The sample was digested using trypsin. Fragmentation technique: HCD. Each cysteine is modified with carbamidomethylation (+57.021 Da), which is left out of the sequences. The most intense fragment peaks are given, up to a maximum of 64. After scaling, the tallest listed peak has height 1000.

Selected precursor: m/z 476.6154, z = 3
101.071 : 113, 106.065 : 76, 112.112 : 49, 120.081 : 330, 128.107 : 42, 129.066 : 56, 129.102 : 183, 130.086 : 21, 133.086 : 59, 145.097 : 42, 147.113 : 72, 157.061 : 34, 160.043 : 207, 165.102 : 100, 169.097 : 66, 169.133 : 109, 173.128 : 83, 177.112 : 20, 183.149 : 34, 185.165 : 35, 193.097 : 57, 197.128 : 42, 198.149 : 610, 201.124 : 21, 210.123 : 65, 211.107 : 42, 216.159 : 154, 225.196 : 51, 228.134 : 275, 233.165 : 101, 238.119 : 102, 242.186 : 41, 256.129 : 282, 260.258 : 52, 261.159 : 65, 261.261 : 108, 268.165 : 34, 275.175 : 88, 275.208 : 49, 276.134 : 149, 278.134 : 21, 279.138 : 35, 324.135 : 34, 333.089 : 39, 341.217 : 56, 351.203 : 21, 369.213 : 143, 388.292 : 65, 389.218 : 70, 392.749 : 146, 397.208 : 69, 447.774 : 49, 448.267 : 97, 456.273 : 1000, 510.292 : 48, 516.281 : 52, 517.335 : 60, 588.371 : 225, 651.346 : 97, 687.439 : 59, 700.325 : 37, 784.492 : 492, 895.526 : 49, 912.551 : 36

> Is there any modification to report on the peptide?
Affirmative: acetylation on the N-terminus.

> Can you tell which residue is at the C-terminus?
Lysine, i.e. K.

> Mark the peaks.
147.11	y1
275.21	y2
388.29	y3
517.34	y4
588.37	y5
687.44	y6
784.49	y7
392.75	y7^2+
912.55	y8
157.06	b1
256.13	b2
369.21	b3
516.28	b4
129.10	y1-H2O
130.09	y1-NH3
895.53	y8-NH3
447.77	y8-H2O^2+
448.27	y8-NH3^2+
238.12	b2-H2O
351.20	b3-H2O
129.07	a1
228.13	a2
341.22	a3
268.17	int(PVA)
389.22	int(IFQ)
397.21	int(PVAE)
510.29	int(PVAEL)
101.07	immonium Q
120.08	immonium F

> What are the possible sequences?
[Acetyl]-NVIFQPVAELKK (0.99)